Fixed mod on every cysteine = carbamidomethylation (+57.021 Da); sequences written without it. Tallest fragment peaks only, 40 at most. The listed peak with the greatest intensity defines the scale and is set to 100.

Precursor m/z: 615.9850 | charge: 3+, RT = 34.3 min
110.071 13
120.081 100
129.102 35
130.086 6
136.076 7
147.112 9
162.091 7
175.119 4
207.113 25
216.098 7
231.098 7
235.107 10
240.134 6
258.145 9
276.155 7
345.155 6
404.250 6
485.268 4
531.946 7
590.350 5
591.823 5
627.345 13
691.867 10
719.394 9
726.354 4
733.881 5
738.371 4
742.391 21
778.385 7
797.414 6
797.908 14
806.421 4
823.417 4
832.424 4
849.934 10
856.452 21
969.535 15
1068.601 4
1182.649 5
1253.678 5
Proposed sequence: FSQTEANVLHESVKEK (almost certain, 99%)
Chemical formula: C80H128N22O28
Calculated mass: 1844.9268 Da
Precursor error: +3.4 ppm
Cleavages seen: 14 of 15
Residues whose order the peaks leave open: S12-V13
Peak labels:
110.071 13 H immonium
120.081 100 F immonium
129.102 35 y(1)-H2O
130.086 6 y(1)-NH3
136.076 7 n/a
147.112 9 y(1)
162.091 7 n/a
175.119 4 n/a
207.113 25 a(2)
216.098 7 SQ internal
231.098 7 TE internal
235.107 10 b(2)
240.134 6 n/a
258.145 9 y(2)-H2O
276.155 7 y(2)
345.155 6 b(3)-H2O
404.250 6 y(3)
485.268 4 y(8)(2+)
531.946 7 n/a
590.350 5 y(5)
591.823 5 y(10)(2+)
627.345 13 y(11)(2+)
691.867 10 y(12)(2+)
719.394 9 y(6)
726.354 4 n/a
733.881 5 y(13)-NH3(2+)
738.371 4 n/a
742.391 21 y(13)(2+)
778.385 7 n/a
797.414 6 y(14)-H2O(2+)
797.908 14 y(14)-NH3(2+)
806.421 4 y(14)(2+)
823.417 4 n/a
832.424 4 n/a
849.934 10 y(15)(2+)
856.452 21 y(7)
969.535 15 y(8)
1068.601 4 y(9)
1182.649 5 y(10)
1253.678 5 y(11)

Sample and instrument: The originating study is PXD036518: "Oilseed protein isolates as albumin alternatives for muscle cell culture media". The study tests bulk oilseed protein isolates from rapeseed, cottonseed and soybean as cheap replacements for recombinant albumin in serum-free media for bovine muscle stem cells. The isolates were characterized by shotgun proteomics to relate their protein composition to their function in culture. Sample conditions: organism: Glycine max; material: soybean protein isolate; extract: alkaline extraction, acid precipitation, soluble at pH 7.2, ultrafiltration 3 kDa. Enzymatic digestion was performed using trypsin. Recorded with HCD fragmentation (instrument: Orbitrap Exploris 480).